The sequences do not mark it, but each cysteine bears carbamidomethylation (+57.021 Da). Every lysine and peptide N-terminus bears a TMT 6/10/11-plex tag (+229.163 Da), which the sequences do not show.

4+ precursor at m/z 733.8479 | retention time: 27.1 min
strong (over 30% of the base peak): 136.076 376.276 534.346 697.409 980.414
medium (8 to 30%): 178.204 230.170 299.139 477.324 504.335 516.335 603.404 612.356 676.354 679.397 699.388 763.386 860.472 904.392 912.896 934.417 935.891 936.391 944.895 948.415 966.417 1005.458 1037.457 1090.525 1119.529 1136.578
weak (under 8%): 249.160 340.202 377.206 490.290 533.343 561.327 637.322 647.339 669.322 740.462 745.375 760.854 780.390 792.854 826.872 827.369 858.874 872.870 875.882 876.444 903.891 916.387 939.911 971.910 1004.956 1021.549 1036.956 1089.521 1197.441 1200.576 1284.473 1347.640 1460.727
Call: M[Oxidation]LADSPPQDHSCCSGALYYGTK, probability 0.99
Share of listed intensity explained: 72%; Backbone bonds with an ion: 17 of 21; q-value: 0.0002; Protein match: Inter-alpha-trypsin inhibitor heavy chain H2 (Itih2, Q61703); Location: 639-660; Organism: Mus musculus
Explained peaks: y3 (534.346); imm(Y) (136.076); y4 (697.409); b16^2 (980.414); y1 (376.276); b5 (763.386); intact tag (230.170); b4-CH4SO (612.356); b15^2 (944.895); y2 (477.324); b4 (676.354); y5 (860.472); y3-H2O (516.335); b15-NH3^2 (936.391); b5-CH4SO (699.388); y4-H2O (679.397); b15-H2O^2 (935.891); b17^2 13C (1037.457); b9-CH4SO (1136.578); b9 (1200.576); b12^2 (792.854); b17^2 (1036.956); b16-NH3^2 (971.910); b5-H2O (745.375); b2 (490.290); b10^2 (669.322); b1 (377.206); b13^2 (872.870); b3 (561.327); y4-H2O^2 (340.202); b14^2 (916.387); b8-CH4SO (1021.549)
Likely co-fragmented peptide: IGSCTQQDVELHVQK [z=3] - y2 (504.335); y3 (603.404); b4 (647.339); y4 (740.462); b6 (876.444); b8 (1119.529); b10 (1347.640); b11 (1460.727)

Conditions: The sample comes from Mus musculus. Conditions of this sample: run type: fraction series; material: liver; genotype: Hlcs floxed; time: 24 h fasted; tmt mix: eGFP-injected control and iCre-injected Hlcs liver knockout; fraction: 1. The proteins underwent trypsin digestion. Acquisition: HCD on Orbitrap Fusion Lumos.